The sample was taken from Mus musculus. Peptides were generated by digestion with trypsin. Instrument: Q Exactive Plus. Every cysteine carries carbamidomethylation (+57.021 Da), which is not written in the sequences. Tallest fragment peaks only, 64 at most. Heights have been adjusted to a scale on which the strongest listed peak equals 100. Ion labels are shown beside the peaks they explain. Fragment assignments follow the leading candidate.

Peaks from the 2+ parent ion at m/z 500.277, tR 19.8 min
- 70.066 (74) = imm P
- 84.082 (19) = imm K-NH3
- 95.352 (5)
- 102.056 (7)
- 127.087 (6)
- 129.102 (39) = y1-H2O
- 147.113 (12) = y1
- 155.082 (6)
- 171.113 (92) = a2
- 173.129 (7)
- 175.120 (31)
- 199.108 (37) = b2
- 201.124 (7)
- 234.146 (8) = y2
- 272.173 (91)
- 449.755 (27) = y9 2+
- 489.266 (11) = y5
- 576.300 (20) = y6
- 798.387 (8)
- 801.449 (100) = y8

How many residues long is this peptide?
Residue count: 10.

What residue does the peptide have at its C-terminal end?
K = lysine.

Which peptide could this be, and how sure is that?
{"TPPKSPSASK": "secure"}

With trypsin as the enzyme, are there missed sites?
1 in total, after K4.

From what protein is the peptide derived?
Microtubule-associated protein tau (Mapt, P10637), residues 523 to 532.

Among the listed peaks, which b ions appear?
b2.

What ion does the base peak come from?
You are looking at y8 at m/z 801.449, which corresponds to the last 8 residues (PKSPSASK), charge 1+.